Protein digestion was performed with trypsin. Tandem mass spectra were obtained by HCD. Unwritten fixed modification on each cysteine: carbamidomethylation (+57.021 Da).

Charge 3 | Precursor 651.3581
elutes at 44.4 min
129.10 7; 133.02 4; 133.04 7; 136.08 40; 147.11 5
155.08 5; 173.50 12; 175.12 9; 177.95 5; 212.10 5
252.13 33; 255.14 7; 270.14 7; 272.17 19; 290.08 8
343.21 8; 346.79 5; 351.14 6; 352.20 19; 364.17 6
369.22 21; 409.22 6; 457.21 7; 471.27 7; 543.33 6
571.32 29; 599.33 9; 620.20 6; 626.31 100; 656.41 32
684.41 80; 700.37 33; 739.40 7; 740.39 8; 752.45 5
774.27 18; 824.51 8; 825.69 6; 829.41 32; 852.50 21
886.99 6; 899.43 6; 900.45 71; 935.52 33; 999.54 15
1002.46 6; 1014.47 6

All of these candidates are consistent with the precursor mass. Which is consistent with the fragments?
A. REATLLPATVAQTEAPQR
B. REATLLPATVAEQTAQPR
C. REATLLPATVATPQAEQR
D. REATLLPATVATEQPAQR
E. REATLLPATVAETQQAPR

E (REATLLPATVAETQQAPR). A count of matched b and y ions gives 8 for A, 10 for B, 8 for C, 9 for D and 12 for E.

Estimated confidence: very high, 99%
Peak identities: y1 175.12; internal-PAT-H2O 252.13; y2-NH3 255.14; internal-PAT 270.14; y2 272.17; y3 343.21; y4 471.27; b5 571.32; y5 599.33; a6 656.41; b6 684.41; y6 700.37; y14-NH3^2+ 739.40; y7 829.41; b8 852.50; y8 900.45; b9-H2O 935.52; y9 999.54